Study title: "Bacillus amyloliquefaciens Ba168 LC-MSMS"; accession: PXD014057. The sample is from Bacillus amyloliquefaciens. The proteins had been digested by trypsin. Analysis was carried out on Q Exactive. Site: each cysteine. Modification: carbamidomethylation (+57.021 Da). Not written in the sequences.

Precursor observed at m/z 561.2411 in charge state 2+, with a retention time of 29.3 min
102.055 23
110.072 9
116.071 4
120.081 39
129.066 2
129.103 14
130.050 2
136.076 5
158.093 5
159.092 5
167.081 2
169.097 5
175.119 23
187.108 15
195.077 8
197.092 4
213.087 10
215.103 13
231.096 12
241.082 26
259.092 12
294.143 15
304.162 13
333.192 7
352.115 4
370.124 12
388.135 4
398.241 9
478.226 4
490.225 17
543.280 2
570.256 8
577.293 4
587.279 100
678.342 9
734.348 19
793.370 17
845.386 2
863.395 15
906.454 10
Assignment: EEEFPGEER
Match probability: 99%
Formula: C47H68N12O20 | Intensity explained: 68% | Bonds covered: 6 of 8 | Measured neutral mass: 1120.468 Da | Order not fixed by the main ion series: G6-E7
Interpreted peaks: 102.055 is a1, 120.081 is imm F, 158.093 is y1-NH3, 175.119 is y1, 231.096 is a2, 241.082 is b2-H2O, 259.092 is b2, 294.143 is y5++, 304.162 is y2, 370.124 is b3-H2O, 388.135 is b3, 490.225 is y4, 570.256 is y5-NH3, 587.279 is y5, 734.348 is y6, 845.386 is y7-H2O, 863.395 is y7